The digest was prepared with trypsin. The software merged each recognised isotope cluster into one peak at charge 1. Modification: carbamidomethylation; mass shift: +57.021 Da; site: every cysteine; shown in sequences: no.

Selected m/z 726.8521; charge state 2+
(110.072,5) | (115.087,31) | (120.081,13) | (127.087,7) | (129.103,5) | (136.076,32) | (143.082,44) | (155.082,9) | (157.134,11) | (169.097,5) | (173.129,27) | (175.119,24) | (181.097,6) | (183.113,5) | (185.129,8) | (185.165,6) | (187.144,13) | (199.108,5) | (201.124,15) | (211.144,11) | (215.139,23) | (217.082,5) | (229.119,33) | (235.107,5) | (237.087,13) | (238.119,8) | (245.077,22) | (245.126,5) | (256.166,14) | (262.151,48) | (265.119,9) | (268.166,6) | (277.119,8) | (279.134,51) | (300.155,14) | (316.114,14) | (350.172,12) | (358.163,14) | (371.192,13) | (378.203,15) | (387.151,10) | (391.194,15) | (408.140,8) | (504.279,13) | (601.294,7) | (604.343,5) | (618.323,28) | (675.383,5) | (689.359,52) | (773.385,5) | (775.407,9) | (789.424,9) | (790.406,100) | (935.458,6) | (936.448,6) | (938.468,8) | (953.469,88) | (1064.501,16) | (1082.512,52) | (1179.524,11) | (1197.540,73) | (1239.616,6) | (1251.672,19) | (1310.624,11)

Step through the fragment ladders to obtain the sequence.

In neutral form, the 2+ precursor at m/z 726.8521 has a mass of 1451.690 Da.

The y ions, taken from the C-terminus, build up from water plus a proton (19.018):
y1 175.119: +156.101 = R
y2 262.151: +87.032 = S
y3 391.194: +129.043 = E
y4 504.279: +113.085 = L/I
y5 618.323: +114.044 = N
y6 689.359: +71.036 = A
y7 790.406: +101.047 = T
y8 953.469: +163.063 = Y
y9 1082.512: +129.043 = E
y10 1197.540: +115.028 = D
y11 1310.624: +113.084 = L/I
Delta (MH+ - last y): 142.07 = a gap consistent with A + A

From a start of one proton (1.007), the b ions read from the N-terminal end:
b2 143.082: +142.075 = a gap consistent with A + A
b3 256.166: +113.084 = L/I
b4 371.192: +115.026 = D

Result: [142.075 Da]LDEYTANLESR, incomplete where a mass is shown. L is written for L/I.

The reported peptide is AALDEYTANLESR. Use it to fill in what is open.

AA accounts for the 142.075 gap (calc. 142.074).
Its calculated mass is 1451.689 Da, and the precursor gives 1451.690.

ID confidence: 99%
Explained peaks:
a2 115.09
immonium Y 136.08
b2 143.08
AL-28 internal 157.13
y1 175.12
AL internal 185.13
LD-28 internal 201.12
ES internal 217.08
LD internal 229.12
DE internal 245.08
y2-17 245.13
b3 256.17
y2 262.15
YT internal 265.12
ALD internal 300.16
LDE internal 358.16
b4 371.19
y3 391.19
DEY internal 408.14
y4 504.28
y5-17 601.29
y5 618.32
y6 689.36
y7-17 773.39
y7 790.41
y8-18 935.46
y8-17 936.45
y8 953.47
y9-18 1064.50
y9 1082.51
y10-18 1179.52
y10 1197.54
y11 1310.62